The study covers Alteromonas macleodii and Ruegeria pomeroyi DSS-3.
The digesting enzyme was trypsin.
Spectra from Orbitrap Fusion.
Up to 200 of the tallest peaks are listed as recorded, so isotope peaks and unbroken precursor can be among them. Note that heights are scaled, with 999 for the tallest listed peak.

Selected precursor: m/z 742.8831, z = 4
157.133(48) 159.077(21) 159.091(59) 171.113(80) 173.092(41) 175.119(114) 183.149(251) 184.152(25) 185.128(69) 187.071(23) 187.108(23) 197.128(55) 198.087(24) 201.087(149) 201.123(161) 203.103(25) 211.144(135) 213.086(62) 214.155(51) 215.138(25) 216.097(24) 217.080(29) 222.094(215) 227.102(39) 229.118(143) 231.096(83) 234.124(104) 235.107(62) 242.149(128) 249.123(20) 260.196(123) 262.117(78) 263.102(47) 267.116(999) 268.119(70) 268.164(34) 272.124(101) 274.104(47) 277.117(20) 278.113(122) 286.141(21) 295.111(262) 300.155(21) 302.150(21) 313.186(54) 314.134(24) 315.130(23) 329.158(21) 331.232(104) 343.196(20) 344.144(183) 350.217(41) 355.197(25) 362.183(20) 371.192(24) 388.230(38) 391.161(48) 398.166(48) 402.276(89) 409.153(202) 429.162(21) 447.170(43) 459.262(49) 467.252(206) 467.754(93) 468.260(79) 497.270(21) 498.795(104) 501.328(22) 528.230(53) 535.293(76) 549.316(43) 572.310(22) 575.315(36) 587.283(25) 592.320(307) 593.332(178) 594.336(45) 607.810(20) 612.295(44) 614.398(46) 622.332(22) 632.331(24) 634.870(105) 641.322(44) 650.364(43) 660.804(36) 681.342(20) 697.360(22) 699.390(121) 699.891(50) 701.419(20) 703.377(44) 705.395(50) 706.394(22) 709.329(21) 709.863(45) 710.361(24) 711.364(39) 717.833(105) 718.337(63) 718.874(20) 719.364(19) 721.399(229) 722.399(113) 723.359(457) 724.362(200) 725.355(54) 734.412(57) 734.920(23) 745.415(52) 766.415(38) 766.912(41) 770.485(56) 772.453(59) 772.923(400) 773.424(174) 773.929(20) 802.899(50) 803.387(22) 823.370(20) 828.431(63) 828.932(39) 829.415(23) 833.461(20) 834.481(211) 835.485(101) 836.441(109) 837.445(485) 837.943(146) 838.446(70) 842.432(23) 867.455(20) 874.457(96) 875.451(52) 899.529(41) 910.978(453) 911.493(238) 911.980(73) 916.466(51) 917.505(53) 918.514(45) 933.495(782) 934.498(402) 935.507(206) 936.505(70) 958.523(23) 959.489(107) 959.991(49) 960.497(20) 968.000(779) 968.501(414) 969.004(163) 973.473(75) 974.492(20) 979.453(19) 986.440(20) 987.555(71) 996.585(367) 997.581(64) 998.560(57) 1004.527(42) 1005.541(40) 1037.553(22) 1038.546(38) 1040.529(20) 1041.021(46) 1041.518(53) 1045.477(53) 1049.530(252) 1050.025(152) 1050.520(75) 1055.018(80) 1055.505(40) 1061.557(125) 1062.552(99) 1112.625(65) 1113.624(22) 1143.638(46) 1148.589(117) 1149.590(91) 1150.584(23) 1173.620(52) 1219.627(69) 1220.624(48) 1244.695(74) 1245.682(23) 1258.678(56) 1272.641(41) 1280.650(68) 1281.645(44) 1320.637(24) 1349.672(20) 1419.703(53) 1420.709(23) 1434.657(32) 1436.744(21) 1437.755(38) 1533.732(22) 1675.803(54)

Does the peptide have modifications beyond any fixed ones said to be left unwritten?
Negative.

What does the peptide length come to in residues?
The peptide has 30 residues.

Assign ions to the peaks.
y1 = 175.12 | y3 = 388.23 | y4 = 535.29 | y5 = 592.32 | y6 = 723.36 | y6++ = 362.18 | y7 = 836.44 | y8 = 933.50 | y8++ = 467.25 | y9 = 1004.53 | y10 = 1061.56 | y11 = 1148.59 | y12 = 1219.63 | y14 = 1419.70 | b3 = 350.22 | b6 = 593.33 | b7 = 650.36 | b8 = 721.40 | b9 = 834.48 | b13 = 1280.65 | b15 = 1436.74 | b15++ = 718.87 | b19++ = 910.98 | y8-NH3 = 916.47 | b10-H2O++ = 459.26 | b15-H2O++ = 709.86 | b16-H2O++ = 766.42 | ASG-H2O internal = 198.09 | ASG internal = 216.10 | GAI internal = 242.15 | DVG internal = 272.12 | GAIT internal = 343.20 | GLAE internal = 371.19 | TETD internal = 447.17 | y8++ 13C = 467.75 | y8++ 13C2 = 468.26 | b6 13C = 594.34 | b15-H2O++ 13C = 710.36 | b8 13C = 722.40 | y6 13C = 724.36 | b16-H2O++ 13C = 766.91 | b9 13C = 835.49 | y8 13C = 934.50 | y8 13C2 = 935.51 | y8 13C3 = 936.51 | y10 13C = 1062.55 | y11 13C = 1149.59 | y11 13C2 = 1150.58 | y12 13C = 1220.62 | b13 13C = 1281.65 | y14 13C = 1420.71

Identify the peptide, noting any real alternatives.
VLHSGVGAITETDVGLAEASGAPIMGFNVR [0.99]
Further peaks fit a co-eluting peptide: MYNFEFERPGSVAEAVAALK/3 at m/z 743.70, with y2 = 260.20 | b2 = 295.11 | y3 = 331.23 | b3 = 409.15 | y7 = 701.42 | y8 = 772.45 | y12 = 1112.63